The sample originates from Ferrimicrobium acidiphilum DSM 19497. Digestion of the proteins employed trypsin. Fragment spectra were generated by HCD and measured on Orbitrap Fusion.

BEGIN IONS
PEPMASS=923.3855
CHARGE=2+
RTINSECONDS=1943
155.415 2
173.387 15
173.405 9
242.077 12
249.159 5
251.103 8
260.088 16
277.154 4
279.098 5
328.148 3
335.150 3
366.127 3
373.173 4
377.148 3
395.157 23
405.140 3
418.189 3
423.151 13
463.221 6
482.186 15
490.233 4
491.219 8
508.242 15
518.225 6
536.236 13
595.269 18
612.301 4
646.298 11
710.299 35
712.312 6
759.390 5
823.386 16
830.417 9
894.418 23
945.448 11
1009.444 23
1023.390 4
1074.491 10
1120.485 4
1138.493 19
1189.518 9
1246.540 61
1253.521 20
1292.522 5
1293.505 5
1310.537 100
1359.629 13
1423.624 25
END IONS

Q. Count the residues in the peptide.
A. Length: 16 residues.

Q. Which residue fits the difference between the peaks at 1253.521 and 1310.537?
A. For a gap of 57.016, the match is glycine (G), with residue mass 57.021.

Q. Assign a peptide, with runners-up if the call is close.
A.
  GSDYLGDQ[+0.9840]DAIDIM[+15.9949]C[+57.0215]R, 0.99

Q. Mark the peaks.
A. {"b3-H2O": 242.08, "int. YL-CO": 249.16, "int. DY-CO": 251.10, "b3": 260.09, "int. YL": 277.15, "int. DY": 279.10, "y2": 335.15, "a4": 395.16, "b4-H2O": 405.14, "y3-CH4SO": 418.19, "b4": 423.15, "y3": 482.19, "a5": 508.24, "b5-H2O": 518.23, "b5": 536.24, "y4": 595.27, "y5-CH4SO": 646.30, "y5": 710.30, "y12(2+)": 712.31, "y6": 823.39, "y7-CH4SO": 830.42, "y7": 894.42, "y8-CH4SO": 945.45, "y8": 1009.44, "b10": 1023.39, "y9-CH4SO": 1074.49, "y9-H2O": 1120.49, "y9": 1138.49, "y10-CH4SO": 1189.52, "y11-CH4SO": 1246.54, "y10": 1253.52, "y11-H2O": 1292.52, "y11-NH3": 1293.51, "y11": 1310.54, "y12-CH4SO": 1359.63, "y12": 1423.62}

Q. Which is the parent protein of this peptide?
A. Succinate dehydrogenase flavoprotein subunit (sdhA, A0A0D8FVX5), residues 74 to 89.

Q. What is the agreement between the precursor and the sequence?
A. The theoretical value, m/z 923.3851, yields a relative error of +0.4 ppm.